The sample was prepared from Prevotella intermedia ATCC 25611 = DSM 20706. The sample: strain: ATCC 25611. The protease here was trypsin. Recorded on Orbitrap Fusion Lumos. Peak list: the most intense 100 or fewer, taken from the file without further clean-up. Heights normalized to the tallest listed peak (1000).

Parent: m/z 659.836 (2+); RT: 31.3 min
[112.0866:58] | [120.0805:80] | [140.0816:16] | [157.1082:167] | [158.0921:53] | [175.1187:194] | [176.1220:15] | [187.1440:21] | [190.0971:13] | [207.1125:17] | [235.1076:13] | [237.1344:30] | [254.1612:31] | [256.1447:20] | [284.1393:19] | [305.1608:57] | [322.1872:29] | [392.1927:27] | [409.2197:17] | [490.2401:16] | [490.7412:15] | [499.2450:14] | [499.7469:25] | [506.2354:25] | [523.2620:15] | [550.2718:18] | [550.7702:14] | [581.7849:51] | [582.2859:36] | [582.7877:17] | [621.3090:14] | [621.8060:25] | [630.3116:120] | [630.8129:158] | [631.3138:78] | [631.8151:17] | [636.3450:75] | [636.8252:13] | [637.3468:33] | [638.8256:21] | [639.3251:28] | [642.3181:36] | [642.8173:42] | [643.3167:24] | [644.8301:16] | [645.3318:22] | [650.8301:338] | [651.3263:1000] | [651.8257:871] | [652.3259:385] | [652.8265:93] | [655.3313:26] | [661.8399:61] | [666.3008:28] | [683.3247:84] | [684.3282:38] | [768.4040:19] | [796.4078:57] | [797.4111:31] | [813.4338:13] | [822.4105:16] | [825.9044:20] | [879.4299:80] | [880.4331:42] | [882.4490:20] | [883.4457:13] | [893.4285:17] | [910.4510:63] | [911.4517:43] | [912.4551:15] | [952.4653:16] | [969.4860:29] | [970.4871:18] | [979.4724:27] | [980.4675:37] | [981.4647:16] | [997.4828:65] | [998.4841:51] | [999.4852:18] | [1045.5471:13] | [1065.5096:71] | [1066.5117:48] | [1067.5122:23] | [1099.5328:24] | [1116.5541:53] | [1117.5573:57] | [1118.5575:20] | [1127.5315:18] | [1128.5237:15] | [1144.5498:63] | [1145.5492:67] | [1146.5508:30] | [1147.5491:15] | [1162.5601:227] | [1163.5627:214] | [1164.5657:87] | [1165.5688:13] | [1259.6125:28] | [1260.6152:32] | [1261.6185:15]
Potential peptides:
#1 RPWGGELNSFR: 0.99
Monoisotopic mass: 1317.6578 Da
Share of listed intensity explained: 84%
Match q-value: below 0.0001
Residues whose order the peaks leave open: G5-E6
Marked peaks: y1 at 175.1187, y2 at 322.1872, y3 at 409.2197, y4 at 523.2620, y5 at 636.3450, y7 at 822.4105, y8 at 879.4299, y9 at 1065.5096, y10 at 1162.5601, y10²⁺ at 581.7849, b2 at 254.1612, b6 at 683.3247, b7 at 796.4078, b8 at 910.4510, b9 at 997.4828, b9²⁺ at 499.2450, b10 at 1144.5498, y1-H2O at 157.1082, y1-NH3 at 158.0921, y2-NH3 at 305.1608, y3-NH3 at 392.1927, y4-NH3 at 506.2354, b2-NH3 at 237.1344, b6-NH3 at 666.3008, b8-NH3 at 893.4285, b9-H2O at 979.4724, b9-H2O²⁺ at 490.2401, b10-NH3 at 1127.5315, a6 at 655.3313, a9 at 969.4860, a10 at 1116.5541, precursor-H2O²⁺ at 650.8301, precursor-NH3²⁺ at 651.3263, int. SF-CO at 207.1125, int. SF at 235.1076, int. PW-CO at 256.1447, int. PW at 284.1393, imm(R-NH3) at 112.0866, imm(F) at 120.0805, y1 13C at 176.1220, b9-H2O²⁺ 13C at 490.7412, y10²⁺ 13C at 582.2859, y10²⁺ 13C2 at 582.7877, y5 13C at 637.3468, precursor-NH3²⁺ 13C at 651.8257, precursor-NH3²⁺ 13C2 at 652.3259, precursor-NH3²⁺ 13C3 at 652.8265, b6 13C at 684.3282, b7 13C at 797.4111, y8 13C at 880.4331, b8 13C at 911.4517, b8 13C2 at 912.4551, a9 13C at 970.4871, b9 13C at 998.4841, b9 13C2 at 999.4852, y9 13C at 1066.5117, y9 13C2 at 1067.5122, a10 13C at 1117.5573, a10 13C2 at 1118.5575, b10 13C at 1145.5492, b10 13C2 at 1146.5508, b10 13C3 at 1147.5491, y10 13C at 1163.5627, y10 13C2 at 1164.5657, y10 13C3 at 1165.5688